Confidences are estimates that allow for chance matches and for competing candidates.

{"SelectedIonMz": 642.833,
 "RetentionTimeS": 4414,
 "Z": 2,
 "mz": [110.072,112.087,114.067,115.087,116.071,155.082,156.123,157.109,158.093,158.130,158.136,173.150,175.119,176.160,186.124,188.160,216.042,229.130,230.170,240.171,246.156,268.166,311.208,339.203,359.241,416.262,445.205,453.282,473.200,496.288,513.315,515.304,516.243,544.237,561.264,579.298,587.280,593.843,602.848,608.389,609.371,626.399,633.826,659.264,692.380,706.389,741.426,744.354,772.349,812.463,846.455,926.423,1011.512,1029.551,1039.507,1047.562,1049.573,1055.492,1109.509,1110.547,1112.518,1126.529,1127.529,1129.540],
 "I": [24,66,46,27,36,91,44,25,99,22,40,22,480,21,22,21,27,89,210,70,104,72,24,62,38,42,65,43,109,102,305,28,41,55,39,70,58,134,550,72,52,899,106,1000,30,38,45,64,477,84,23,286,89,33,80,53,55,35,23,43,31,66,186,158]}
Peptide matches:
1) (+229.16)-Y(+79.97)ADLPGIAR (99%)
Mods: a TMT 6/10/11-plex tag on the N-terminus and phosphorylation on Y1 | Molecular formula: C52[13C]4H91N13[15N]O18P | Monoisotopic mass: 1283.6478 Da | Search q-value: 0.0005 | Protein: Dynactin subunit 2 (DCTN2, Q13561) | Neutral mass: 1283.651 Da | Stretches of unproven order: none
Peak assignments:
  112.087 imm. R-NH3
  155.082 PG internal
  157.109 y1-H2O
  158.093 y1-NH3
  175.119 y1
  216.042 imm. Y(ph)
  229.130 y2-NH3
  230.170 whole tag
  246.156 y2
  268.166 LPG internal
  339.203 PGIA internal
  359.241 y3
  416.262 y4
  445.205 a1
  473.200 b1
  496.288 y5-NH3
  513.315 y5
  516.243 a2
  544.237 b2
  593.843 parent-H3PO4++
  609.371 y6-NH3
  626.399 y6
  633.826 parent-H2O++
  659.264 b3
  741.426 y7
  744.354 a4
  772.349 b4
  812.463 y8
  926.423 b6
  1011.512 a7
  1039.507 b7
  1110.547 b8

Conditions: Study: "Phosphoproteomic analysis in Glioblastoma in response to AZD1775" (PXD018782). The analysed material came from Homo sapiens. The sample: strain: patient-derived xenograft line GBM22; material: glioblastoma xenograft tumour tissue; health: glioblastoma; method: TMT6plex labelling. Proteins were proteolysed with trypsin. MS2 fragmentation method: HCD.